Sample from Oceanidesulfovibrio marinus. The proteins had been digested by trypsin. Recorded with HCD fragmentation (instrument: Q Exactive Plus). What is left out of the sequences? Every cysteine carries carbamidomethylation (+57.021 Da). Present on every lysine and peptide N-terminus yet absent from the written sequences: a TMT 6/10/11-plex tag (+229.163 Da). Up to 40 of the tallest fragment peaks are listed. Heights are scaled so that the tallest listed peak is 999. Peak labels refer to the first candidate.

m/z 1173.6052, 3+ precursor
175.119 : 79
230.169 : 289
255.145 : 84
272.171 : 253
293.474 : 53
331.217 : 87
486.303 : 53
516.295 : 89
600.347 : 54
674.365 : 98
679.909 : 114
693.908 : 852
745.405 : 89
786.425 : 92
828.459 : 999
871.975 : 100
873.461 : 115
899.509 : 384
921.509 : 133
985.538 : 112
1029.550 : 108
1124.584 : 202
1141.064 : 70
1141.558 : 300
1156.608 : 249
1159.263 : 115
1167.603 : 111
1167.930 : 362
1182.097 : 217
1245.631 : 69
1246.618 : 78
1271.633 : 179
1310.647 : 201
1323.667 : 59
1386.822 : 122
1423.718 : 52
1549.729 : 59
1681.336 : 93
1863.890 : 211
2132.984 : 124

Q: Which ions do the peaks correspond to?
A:
mz,ion
175.119,y1
272.171,y2
486.303,y4
600.347,y5
786.425,y6
899.509,y7
1156.608,y10
1271.633,y11
1549.729,y13
1863.890,y16
2132.984,y19
1245.631,y20^2
1323.667,y22^2
331.217,b1
516.295,b3
674.365,b5
745.405,b6
873.461,b7
1029.550,b9
693.908,b10^2
828.459,b13^2
871.975,b14^2
921.509,b15^2
985.538,b16^2
1124.584,b18^2
1182.097,b19^2
1310.647,b22^2
255.145,y2-NH3
1167.603,precursor-H2O^3
1167.930,precursor-NH3^3
230.169,whole tag

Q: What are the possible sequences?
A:
* TGQSAAQGVKPGDSVQYDDAADIWNTIPR (99%)

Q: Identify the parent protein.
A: Uncharacterized protein (E8L03_20025, A0ABX6NN58), residues 149 to 177.